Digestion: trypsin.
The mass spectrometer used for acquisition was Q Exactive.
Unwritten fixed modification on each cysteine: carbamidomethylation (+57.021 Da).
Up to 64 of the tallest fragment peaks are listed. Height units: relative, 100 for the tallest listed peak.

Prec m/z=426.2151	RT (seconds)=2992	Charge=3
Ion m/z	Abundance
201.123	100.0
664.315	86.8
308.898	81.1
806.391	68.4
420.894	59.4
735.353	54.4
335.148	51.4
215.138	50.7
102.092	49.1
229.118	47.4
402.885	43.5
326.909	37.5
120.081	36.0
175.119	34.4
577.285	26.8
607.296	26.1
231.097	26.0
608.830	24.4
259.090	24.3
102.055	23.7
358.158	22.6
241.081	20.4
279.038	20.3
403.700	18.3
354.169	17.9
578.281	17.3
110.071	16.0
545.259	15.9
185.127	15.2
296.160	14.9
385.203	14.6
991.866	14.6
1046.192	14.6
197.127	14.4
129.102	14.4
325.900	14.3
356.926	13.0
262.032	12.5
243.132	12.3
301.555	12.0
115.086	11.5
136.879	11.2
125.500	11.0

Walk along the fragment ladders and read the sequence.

The precursor at m/z 426.2151, charge 3+, has a neutral mass of 1275.623 Da.

y ladder (C-terminus first), start = water + proton (19.018):
y1 175.119: +156.101 = R
y2 335.148: +160.029 = C(+57.02)
y(n) 577.285: +242.137 = a gap that could be E + L/I, or K + N
y(n) 664.315: +87.030 = S
y(n) 735.353: +71.038 = A
y(n) 806.391: +71.038 = A
Last y ion to whole peptide (MH+): 470.24 = unidentified residues

Reading from the N-terminal end, the b series starts at a proton (1.007):
b2 229.118: +228.111 = a gap that could be D + L/I, or E + V, or M + P
b3 358.158: +129.040 = E

b 358.158 plus y 806.391 differs from the neutral mass plus two protons by 113.09 = L/I

Sequence with mass gaps: {228.111}ELAAS{242.137}CR. Leu and Ile weigh the same, so both are written L.

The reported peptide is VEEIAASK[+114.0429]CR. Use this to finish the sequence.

The gap of 228.111 is VE, calculated 228.111.
The gap of 242.137 is K[+114.0429], calculated 242.138.
Total: 1275.624 Da calculated, 1275.623 Da from the precursor.

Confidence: 0.99
Peak identities: {"175.12": "y1", "335.15": "y2", "577.29": "y3", "664.32": "y4", "735.35": "y5", "806.39": "y6", "403.70": "y6^2+", "229.12": "b2", "358.16": "b3", "201.12": "a2", "102.06": "imm(E)"}